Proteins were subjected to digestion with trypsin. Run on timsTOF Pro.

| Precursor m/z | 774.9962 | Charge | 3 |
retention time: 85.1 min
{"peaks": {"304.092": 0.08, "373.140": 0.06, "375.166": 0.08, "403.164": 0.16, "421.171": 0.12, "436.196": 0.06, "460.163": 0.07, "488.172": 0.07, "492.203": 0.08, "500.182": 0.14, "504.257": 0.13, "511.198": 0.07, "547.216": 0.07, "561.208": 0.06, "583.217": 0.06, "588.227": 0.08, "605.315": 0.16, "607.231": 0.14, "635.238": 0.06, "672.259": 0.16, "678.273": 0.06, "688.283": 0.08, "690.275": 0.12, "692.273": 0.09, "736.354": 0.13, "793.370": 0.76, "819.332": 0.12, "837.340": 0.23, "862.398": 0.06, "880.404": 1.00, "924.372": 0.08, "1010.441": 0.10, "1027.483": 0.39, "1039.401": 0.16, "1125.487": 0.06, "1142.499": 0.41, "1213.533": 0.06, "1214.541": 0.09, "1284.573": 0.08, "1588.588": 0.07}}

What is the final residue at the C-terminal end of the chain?
Lysine (K)

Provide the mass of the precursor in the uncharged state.
In daltons, 2321.967, from (m/z − 1.00728) × 3.

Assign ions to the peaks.
304.092 [b3+], 375.166 [a4+], 403.164 [b4+], 421.171 [int(DAFS)], 504.257 [y4+], 605.315 [y5+], 672.259 [b7-H2O+], 690.275 [b7+], 736.354 [y6+], 793.370 [y7+], 819.332 [b8-H2O+], 837.340 [b8+], 862.398 [y8-H2O+], 880.404 [y8+], 924.372 [b9+], 1010.441 [y19++], 1027.483 [y9+], 1039.401 [b10+], 1125.487 [y10-NH3+], 1142.499 [y10+], 1213.533 [y11+], 1284.573 [y12+]

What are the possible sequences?
DMGVTDAFSDAADFSGMTEEVK
Estimated probability: 99%

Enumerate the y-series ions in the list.
y4, y5, y6, y7, y8, y9, y10, y11, y12 and y19.

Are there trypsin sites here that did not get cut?
Missed cleavages: none.